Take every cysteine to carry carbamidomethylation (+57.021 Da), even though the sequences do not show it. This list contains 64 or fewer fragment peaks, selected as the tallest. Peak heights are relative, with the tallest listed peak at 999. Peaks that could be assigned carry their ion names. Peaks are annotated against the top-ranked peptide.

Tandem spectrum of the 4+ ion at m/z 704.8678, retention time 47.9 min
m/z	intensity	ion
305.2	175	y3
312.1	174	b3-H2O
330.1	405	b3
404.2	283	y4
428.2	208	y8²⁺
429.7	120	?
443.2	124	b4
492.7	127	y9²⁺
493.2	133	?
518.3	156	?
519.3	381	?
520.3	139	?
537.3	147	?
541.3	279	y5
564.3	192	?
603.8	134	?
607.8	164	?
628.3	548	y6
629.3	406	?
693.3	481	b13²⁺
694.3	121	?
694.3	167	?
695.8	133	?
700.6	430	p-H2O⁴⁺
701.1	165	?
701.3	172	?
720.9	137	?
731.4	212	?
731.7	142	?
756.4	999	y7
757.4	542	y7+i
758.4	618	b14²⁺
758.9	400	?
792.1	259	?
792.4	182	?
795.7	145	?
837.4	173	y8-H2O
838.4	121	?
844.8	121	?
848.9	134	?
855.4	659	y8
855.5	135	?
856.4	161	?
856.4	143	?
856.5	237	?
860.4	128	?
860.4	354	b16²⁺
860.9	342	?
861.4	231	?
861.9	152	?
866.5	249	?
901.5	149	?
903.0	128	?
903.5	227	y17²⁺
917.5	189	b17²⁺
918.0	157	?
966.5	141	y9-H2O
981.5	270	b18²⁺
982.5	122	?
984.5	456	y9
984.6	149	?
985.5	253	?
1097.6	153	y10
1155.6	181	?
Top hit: EAEIKNGRLAMNGMFGLEVQSHVTGK 0.90
Mods: none | Matched intensity: 52% | Source protein: Light-harvesting complex I LH38 proteins (P08976) | Position in protein: 497-522 | Stretches of unproven order: E1-E3, K5-L9, A10-G13, F15-G16, T24-K26

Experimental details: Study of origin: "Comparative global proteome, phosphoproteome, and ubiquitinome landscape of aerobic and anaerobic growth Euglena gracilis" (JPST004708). Species of origin: Euglena gracilis. The sample: strain: NIES-48; material: cells; treatment: aerobic; medium: nitrogen-free modified Cramer-Myers medium pH 3.5; extract: K-epsilon-GG ubiquitin remnant peptide enrichment; method: timsTOF HT, 60 min gradient, DDA. Protein digestion was performed with trypsin. Expect fragment mass errors of up to 0.5 m/z.